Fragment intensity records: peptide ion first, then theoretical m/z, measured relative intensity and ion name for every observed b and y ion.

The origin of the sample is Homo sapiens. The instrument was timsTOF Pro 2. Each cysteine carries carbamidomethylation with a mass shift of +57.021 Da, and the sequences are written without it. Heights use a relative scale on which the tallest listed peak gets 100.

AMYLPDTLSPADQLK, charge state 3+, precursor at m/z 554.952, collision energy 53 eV
336.190 94 y6^2
388.255 65 y3
479.232 100 b4
503.282 54 y4
544.285 51 y10^2
574.320 60 y5
671.372 47 y6
758.404 85 y7
972.536 49 y9

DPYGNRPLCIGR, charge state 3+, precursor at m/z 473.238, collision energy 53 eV
175.119 41 y1
213.087 47 b2
232.140 57 y2
345.224 47 y3
436.250 61 y7^2
493.272 58 y8^2
505.255 100 y4
521.782 48 y9^2
603.314 62 y10^2
618.339 74 y5
622.298 17 b11^2
715.392 77 y6
871.493 36 y7

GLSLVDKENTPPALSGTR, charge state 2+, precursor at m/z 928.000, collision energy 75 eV
258.145 81 b3
333.188 83 y3
371.229 84 b4
420.220 57 y4
701.394 86 y7
798.447 100 y8
842.462 22 b8
899.495 99 y9
956.505 93 b9
1013.537 73 y10
1057.552 13 b10
1142.580 66 y11
1270.675 29 y12
1385.702 67 y13
1484.770 94 y14

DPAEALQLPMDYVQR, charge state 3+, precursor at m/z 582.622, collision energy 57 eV
175.119 61 y1
284.124 52 b3
303.178 31 y2
402.246 100 y3
413.167 62 b4
484.204 51 b5
565.309 93 y4
597.288 33 b6
680.336 30 y5
725.346 54 b7
811.377 48 y6
838.430 21 b8
908.429 14 y7
1149.572 17 y9

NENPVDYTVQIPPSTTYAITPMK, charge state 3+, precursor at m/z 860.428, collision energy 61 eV
244.093 45 b2
358.136 50 b3
375.206 66 y3
455.188 46 b4
513.270 42 y9^2
554.257 80 b5
653.839 100 y12^2
660.375 60 y6
669.284 25 b6
710.381 91 y13^2
832.347 40 b7
874.469 11 y16^2
924.486 29 y8
933.395 34 b8
1025.534 24 y9
1160.522 45 b10
1209.618 50 y11
1273.606 8 b11
1306.671 62 y12

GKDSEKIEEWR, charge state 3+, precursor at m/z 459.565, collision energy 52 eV
175.119 39 y1
259.116 38 b5^2
361.198 48 y2
430.735 100 y6^2
444.227 66 b8^2
490.241 38 y3
619.283 32 y4
732.367 58 y5
860.462 20 y6
1016.490 45 b9

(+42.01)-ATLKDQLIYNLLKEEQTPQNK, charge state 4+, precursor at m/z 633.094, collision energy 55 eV
215.103 40 b2
261.156 66 y2
350.187 93 b6^2
389.214 56 y3
456.282 57 b4
486.267 62 y4
487.233 29 y8^2
551.280 29 y9^2
571.309 64 b5
587.315 81 y5
607.822 54 y10^2
664.364 78 y11^2
699.367 78 b6
715.373 20 y6
721.386 100 y12^2
802.918 66 y13^2
812.451 59 b7
844.416 41 y7
973.458 74 y8
1037.544 76 y17^2
1101.553 24 y9
1101.592 40 y18^2
1214.638 25 y10
1327.722 8 y11
1441.765 24 y12

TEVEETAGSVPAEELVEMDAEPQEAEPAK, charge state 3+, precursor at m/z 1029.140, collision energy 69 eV
315.203 78 y3
330.166 46 b3
435.222 100 y8^2
444.245 46 y4
515.282 55 y5
588.251 52 b5
644.325 53 y6
689.299 53 b6
760.336 56 b7
869.436 55 y8
998.479 48 y9
1003.458 22 b10
1069.516 39 y10
1444.626 22 y13
1542.717 46 b15
1543.694 12 y14
1785.821 37 y16

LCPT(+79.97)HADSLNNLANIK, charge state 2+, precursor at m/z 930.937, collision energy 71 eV
374.240 69 y3
445.277 100 y4
552.189 86 b4
672.404 12 y6
786.447 72 y7
899.531 81 y8
986.563 87 y9
1075.428 13 b9
1416.598 11 b12
1601.678 11 b14

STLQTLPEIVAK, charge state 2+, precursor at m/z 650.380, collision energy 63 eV
189.087 5 b2
218.150 26 y2
302.171 8 b3
317.218 34 y3
430.230 8 b4
430.302 19 y4
531.277 12 b5
559.345 23 y5
644.361 5 b6
656.398 100 y6
769.482 20 y7
870.457 9 b8
870.529 37 y8
983.541 9 b9
998.588 14 y9
1111.672 13 y10

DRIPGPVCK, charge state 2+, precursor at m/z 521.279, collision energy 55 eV
272.135 22 b2
307.143 34 y2
385.219 23 b3
406.212 16 y3
482.272 17 b4
503.265 16 y4
539.294 100 b5
560.286 17 y5
636.346 22 b6
657.339 21 y6
735.415 9 b7
895.445 19 b8

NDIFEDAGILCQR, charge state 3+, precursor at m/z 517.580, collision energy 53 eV
303.178 59 y2
343.161 68 b3
463.208 55 y3
576.292 100 y4
689.376 44 y5
734.299 42 b6
746.398 49 y6
817.435 66 y7

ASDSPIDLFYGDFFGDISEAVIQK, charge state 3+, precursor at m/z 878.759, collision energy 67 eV
275.171 92 y2
361.135 75 b4
388.255 100 y3
487.324 55 y4
686.299 37 b7
687.404 50 y6
774.436 88 y7
946.452 32 b9
1002.547 85 y9
1059.568 35 y10
1109.515 55 b10
1206.636 18 y11

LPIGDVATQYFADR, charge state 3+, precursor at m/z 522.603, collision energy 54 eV
211.144 33 b2
290.146 26 y2
361.183 40 y3
381.250 19 b4
496.277 24 b5
508.251 16 y4
666.382 5 b7
671.315 100 y5
799.373 33 y6
900.421 18 y7
971.458 5 y8
1070.526 21 y9